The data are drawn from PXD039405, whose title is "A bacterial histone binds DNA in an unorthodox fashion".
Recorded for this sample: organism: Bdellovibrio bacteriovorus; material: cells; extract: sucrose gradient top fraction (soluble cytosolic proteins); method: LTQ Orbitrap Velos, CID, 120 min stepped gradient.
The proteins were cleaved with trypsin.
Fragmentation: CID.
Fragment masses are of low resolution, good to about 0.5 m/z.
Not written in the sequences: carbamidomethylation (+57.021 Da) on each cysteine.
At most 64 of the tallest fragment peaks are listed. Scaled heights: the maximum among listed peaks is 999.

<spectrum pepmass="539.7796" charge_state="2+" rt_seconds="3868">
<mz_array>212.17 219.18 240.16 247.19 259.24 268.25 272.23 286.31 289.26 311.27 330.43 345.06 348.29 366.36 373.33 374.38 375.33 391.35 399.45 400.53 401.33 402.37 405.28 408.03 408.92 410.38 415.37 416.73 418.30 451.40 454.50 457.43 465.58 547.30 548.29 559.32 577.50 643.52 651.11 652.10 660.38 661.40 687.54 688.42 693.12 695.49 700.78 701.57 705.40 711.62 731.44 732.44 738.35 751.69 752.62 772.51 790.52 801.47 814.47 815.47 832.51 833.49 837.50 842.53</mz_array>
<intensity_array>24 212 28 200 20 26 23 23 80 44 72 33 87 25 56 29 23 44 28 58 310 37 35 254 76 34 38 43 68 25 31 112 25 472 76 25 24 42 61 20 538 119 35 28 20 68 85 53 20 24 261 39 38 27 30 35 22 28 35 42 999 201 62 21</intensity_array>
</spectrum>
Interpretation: FVTAIEENR, very strong
Mods: none; Elemental formula: C47H75N13O16; Monoisotopic mass: 1077.5455 Da; Bond coverage: 6 of 8; Protein match: Hypthetical protein (Bd2100, Q6MLB4); Order not shown by the fragments: F1-V2, N8-R9
Explained peaks:
219.18 → a(2)
247.19 → b(2)
272.23 → y(2)-17
289.26 → y(2)
348.29 → b(3)
401.33 → b(4)-18
402.37 → b(4)-18+i
408.03 → y(7)-18^2
418.30 → y(3)
457.43 → y(8)-18^2
547.30 → y(4)
548.29 → y(4)+i
660.38 → y(5)
731.44 → y(6)
732.44 → y(6)+i
772.51 → b(7)-18
790.52 → b(7)
814.47 → y(7)-18
815.47 → y(7)-17
832.51 → y(7)
833.49 → y(7)+i